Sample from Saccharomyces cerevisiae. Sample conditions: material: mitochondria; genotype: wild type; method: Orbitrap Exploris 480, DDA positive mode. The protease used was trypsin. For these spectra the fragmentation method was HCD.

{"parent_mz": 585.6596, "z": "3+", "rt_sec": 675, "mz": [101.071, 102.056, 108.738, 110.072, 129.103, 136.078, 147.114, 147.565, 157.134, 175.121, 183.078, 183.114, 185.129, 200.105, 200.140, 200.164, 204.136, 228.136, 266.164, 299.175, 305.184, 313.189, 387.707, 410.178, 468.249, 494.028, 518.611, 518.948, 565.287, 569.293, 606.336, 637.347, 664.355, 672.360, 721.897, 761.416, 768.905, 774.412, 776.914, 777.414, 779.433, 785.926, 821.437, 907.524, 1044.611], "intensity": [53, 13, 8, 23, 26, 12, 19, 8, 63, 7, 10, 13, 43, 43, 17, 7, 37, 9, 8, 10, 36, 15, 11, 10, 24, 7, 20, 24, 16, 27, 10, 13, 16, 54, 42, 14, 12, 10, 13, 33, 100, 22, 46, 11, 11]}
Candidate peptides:
- IAQVANNHKPLTYTGK	99%
Molecular formula: C78H127N23O23
Monoisotopic mass: 1753.9475 Da
Mass error: +5.4 ppm
Explained intensity: 78%
Backbone bonds with an ion: 11 of 15
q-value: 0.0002
Protein match: Small ribosomal subunit protein bS1m (MRP51, Q02950)
Location: 12-27
Observed mass: 1753.957 Da
Fragment assignments: {"779.433": "y7", "157.134": "a2", "672.360": "y12++", "101.071": "imm Q", "821.437": "y15++", "185.129": "b2", "200.105": "internal-AQ", "721.897": "y13++", "204.136": "y2", "305.184": "y3", "777.414": "y14-NH3++", "569.293": "y5", "129.103": "y1-H2O", "468.249": "y4", "110.072": "imm H", "785.926": "y14++", "147.114": "y1", "200.140": "internal-QV-CO", "313.189": "b3", "761.416": "y7-H2O", "776.914": "y14-H2O++", "136.078": "imm Y", "907.524": "y8", "299.175": "internal-AQV", "228.136": "internal-QV", "266.164": "internal-HK"}